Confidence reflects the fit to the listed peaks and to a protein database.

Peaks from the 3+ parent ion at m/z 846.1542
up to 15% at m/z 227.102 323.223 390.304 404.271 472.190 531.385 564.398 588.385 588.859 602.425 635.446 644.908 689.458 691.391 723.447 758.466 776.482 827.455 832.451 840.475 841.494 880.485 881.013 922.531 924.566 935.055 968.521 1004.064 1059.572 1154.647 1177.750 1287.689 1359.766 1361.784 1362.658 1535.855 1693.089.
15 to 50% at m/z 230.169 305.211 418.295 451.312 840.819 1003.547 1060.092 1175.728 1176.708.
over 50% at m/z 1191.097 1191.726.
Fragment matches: y1 +K[TMTpro] = 451.312, y8 = 1175.728, y8++ = 588.385, y9++ +L = 644.908, y13++ = 881.013, y16++ +ASS = 1003.547, y17++ +I = 1060.092, b1 +[TMTpro]-I = 418.295, b2 +I = 531.385, b3 +A = 602.425, b4 +S = 689.458, b5 +S = 776.482, b5-H2O = 758.466, a1 = 390.304, prec-NH3+++ = 840.475
Assignment: [TMTpro]-IIASSPEMDLPTVSALRK[TMTpro]
How sure: highly likely
Formula: C100[13C]14H196N24[15N]4O33S
Error: -7.2 ppm
Share of listed intensity explained: 30%
Backbone bonds with an ion: 8 of 17
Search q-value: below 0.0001
Precursor neutral mass: 2535.441 Da
Residues the ladder does not order: P6-D9, P11-R17

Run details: Species listed for the study: Homo sapiens and Bos taurus. Recorded for this sample: strain: Expi293; material: cell line tryptic peptides; treatment: Tris quench. The digesting enzyme was trypsin. The fragmentation method was HCD, and the measurements were made on Orbitrap Ascend.